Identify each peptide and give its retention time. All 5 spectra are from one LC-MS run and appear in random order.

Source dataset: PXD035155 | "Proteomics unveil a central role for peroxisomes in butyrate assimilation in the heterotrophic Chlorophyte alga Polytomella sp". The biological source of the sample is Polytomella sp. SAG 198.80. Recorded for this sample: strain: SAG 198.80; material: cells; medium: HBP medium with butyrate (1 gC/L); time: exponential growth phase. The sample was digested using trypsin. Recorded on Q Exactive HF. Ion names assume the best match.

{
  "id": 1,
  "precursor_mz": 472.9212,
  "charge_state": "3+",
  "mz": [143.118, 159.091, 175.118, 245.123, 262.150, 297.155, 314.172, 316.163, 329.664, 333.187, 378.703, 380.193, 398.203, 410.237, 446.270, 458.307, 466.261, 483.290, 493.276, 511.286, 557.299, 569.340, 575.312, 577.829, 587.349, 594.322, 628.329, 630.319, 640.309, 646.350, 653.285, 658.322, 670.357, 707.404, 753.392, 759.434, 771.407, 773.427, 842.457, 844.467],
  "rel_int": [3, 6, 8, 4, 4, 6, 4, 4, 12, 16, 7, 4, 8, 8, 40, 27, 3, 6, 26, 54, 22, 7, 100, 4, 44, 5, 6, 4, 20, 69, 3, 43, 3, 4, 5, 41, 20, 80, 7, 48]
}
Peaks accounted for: y1 = 175.118, y2 = 262.150, y3 = 333.187, y4 = 446.270, y5 = 575.312, y6 = 646.350, y7 = 759.434, b5 = 398.203, b6 = 511.286, b7 = 658.322, b8 = 771.407, y2-NH3 = 245.123, y3-NH3 = 316.163, y5-H2O = 557.299, b5-H2O = 380.193, b6-H2O = 493.276, b7-CH4SO = 594.322, b7-H2O = 640.309, b8-CH4SO = 707.404, b8-H2O = 753.392, a6 = 483.290, internal PGAA = 297.155, internal LAE = 314.172, internal PGAAL = 410.237
Putative IDs: {"TPGAALM[+15.9949]LAELASR": "99%"}
tR = 37.3 min

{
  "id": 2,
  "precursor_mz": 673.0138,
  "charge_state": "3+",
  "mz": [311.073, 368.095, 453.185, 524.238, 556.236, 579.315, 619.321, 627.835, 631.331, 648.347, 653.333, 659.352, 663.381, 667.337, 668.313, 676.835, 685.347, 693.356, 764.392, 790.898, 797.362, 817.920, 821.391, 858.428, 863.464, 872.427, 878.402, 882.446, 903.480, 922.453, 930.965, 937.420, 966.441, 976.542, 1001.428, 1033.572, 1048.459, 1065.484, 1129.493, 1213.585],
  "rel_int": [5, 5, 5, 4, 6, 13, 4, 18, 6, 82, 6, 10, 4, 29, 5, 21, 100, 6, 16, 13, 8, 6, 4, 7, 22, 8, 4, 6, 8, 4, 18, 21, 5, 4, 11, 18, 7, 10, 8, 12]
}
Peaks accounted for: y5 = 648.347, y7 = 878.402, y13++ = 817.920, y14++ = 882.446, y15++ = 930.965, b5 = 659.352, b10++ = 627.835, b11++ = 685.347, b13++ = 790.898, b14++ = 872.427, y15-NH3++ = 922.453, b10-NH3++ = 619.321, b11-NH3++ = 676.835, parent-NH3+++ = 667.337
Putative IDs: {"RPEYIPNRIDDPNYVR": "99%"}
tR = 17.4 min

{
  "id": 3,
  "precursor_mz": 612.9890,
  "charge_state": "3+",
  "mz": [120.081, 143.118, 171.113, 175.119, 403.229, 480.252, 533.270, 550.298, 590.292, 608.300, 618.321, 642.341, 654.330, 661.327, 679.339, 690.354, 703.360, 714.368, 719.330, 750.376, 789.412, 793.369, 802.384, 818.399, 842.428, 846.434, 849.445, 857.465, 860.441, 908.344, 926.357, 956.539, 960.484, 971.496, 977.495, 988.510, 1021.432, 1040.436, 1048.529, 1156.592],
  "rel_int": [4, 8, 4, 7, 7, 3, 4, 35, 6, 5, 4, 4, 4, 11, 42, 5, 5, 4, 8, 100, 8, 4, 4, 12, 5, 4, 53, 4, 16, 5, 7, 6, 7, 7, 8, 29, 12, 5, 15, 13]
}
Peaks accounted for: y1 = 175.119, y3 = 403.229, y4 = 550.298, y5 = 679.339, y6 = 750.376, y7 = 849.445, y8 = 977.495, y9 = 1048.529, b2 = 171.113, b6 = 642.341, b7 = 789.412, b8 = 860.441, b9 = 988.510, y4-NH3 = 533.270, y5-H2O = 661.327, y8-NH3 = 960.484, y8-H2O++ = 480.252, b8-H2O = 842.428, a2 = 143.118, immonium F = 120.081
Putative IDs: {"GLVEKDFAQVAEFLDR": "99%"}
tR = 53.0 min

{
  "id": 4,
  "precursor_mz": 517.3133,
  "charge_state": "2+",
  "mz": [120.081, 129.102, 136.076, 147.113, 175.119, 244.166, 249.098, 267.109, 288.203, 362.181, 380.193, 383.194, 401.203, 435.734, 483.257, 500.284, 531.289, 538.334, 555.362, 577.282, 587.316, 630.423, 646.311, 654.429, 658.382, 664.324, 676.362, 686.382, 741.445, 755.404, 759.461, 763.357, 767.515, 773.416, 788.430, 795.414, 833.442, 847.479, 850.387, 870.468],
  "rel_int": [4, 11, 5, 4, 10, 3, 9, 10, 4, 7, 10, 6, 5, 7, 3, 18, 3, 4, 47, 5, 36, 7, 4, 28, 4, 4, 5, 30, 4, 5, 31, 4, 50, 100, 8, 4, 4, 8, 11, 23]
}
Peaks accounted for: y1 = 175.119, y2 = 288.203, y5 = 555.362, y6 = 654.429, y7 = 767.515, b2 = 267.109, b3 = 380.193, y5-NH3 = 538.334, b2-H2O = 249.098, b3-H2O = 362.181
Putative IDs: {"EHLVPAVLR": "99%"}
Likely also present: YPSVSPLDR [z=2] - y4 = 500.284, y5 = 587.316, y6 = 686.382, y7 = 773.416, y8 = 870.468
tR = 18.6 min

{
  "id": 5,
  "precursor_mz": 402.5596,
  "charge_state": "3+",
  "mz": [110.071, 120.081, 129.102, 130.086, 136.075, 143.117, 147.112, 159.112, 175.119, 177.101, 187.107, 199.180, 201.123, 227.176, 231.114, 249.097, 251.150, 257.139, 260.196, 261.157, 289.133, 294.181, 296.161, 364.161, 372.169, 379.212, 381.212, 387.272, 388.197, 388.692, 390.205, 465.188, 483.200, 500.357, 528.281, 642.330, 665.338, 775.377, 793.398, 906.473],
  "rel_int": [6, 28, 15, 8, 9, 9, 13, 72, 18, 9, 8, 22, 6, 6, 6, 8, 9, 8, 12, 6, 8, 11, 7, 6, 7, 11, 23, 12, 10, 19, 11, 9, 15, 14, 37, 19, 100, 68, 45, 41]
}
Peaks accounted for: y1 = 147.112, y2 = 294.181, y3 = 381.212, y4 = 528.281, y5 = 665.338, y6 = 793.398, y7 = 906.473, b2 = 187.107, y1-H2O = 129.102, y1-NH3 = 130.086, y6-H2O++ = 388.197, y6-NH3++ = 388.692, a2 = 159.112, internal LL-CO = 199.180, internal LL = 227.176, immonium H = 110.071, immonium F = 120.081
Putative IDs: {"SVLLQHFSFK": "99%"}
tR = 31.1 min